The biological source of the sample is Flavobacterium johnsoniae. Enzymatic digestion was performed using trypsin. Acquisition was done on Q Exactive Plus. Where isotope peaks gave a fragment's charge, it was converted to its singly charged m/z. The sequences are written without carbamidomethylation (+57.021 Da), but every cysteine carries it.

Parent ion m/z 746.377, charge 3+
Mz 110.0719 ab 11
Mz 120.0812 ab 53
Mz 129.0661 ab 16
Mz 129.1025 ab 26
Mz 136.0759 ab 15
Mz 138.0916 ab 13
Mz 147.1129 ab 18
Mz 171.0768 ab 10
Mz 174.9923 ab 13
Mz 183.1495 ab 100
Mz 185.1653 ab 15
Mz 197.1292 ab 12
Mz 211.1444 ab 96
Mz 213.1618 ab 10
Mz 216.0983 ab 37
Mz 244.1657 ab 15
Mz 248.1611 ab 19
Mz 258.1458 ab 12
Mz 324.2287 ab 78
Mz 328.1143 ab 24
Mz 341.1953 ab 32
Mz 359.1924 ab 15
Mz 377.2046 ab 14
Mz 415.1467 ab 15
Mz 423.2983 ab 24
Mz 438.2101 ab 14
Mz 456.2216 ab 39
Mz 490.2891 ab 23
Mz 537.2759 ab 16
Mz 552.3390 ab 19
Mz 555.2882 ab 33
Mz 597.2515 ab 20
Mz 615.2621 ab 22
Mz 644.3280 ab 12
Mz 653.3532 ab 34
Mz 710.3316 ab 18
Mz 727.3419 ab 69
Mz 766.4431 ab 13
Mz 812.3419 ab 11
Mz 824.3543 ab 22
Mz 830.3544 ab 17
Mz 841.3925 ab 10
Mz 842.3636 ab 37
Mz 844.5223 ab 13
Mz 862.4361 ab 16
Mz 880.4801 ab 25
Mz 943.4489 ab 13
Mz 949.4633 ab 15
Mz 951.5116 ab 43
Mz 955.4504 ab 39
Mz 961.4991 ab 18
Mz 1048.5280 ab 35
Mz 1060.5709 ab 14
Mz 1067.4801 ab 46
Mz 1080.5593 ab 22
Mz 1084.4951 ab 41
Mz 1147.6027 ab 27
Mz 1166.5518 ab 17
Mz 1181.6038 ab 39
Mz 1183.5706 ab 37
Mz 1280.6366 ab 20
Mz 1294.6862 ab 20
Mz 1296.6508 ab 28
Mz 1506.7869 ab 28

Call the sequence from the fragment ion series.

The precursor ion at m/z 746.377 carries charge 3+, so its neutral mass is 2236.109 Da.

y series read C-terminus first; origin at water plus a proton (19.018):
y1 147.1129: +128.0951 = K
y2 248.1611: +101.0482 = T
y3 377.2046: +129.0435 = E
y4 490.2891: +113.0845 = L/I
y5 653.3532: +163.0641 = Y
y6 766.4431: +113.0899 = L/I
y7 880.4801: +114.0370 = N
y8 951.5116: +71.0315 = A
y9 1080.5593: +129.0477 = E
y10 1181.6038: +101.0445 = T
y11 1294.6862: +113.0824 = L/I
Remainder from the last y ion to MH+: 942.43 = an open gap

From the N-terminus, the b series, with one proton (1.007) as its origin:
b2 216.0983: +215.0910 = perhaps N + T, or Q + S (order unknown)
b ion 830.3544: +614.2561 = an open gap
b ion 943.4489: +113.0945 = L/I

Together the steps give <gap 215.0910><gap 614.2561>LLTEANLYLETK, with each open stretch written as its mass. Read L as L or I.

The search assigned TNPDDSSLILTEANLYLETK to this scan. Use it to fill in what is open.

215.0910: TN, 215.091 by calculation
614.2561: PDDSSL, 614.255 by calculation
Peptide mass: 2236.111 Da (calculated).

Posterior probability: 99%
What each peak is: 129.1025 y1-H2O | 136.0759 Y immonium | 147.1129 y1 | 216.0983 b2 | 248.1611 y2 | 328.1143 PDD internal | 359.1924 y3-H2O | 377.2046 y3 | 415.1467 PDDS internal | 490.2891 y4 | 615.2621 PDDSSL internal | 653.3532 y5 | 766.4431 y6 | 812.3419 b8-H2O | 830.3544 b8 | 880.4801 y7 | 943.4489 b9 | 951.5116 y8 | 1080.5593 y9 | 1181.6038 y10 | 1294.6862 y11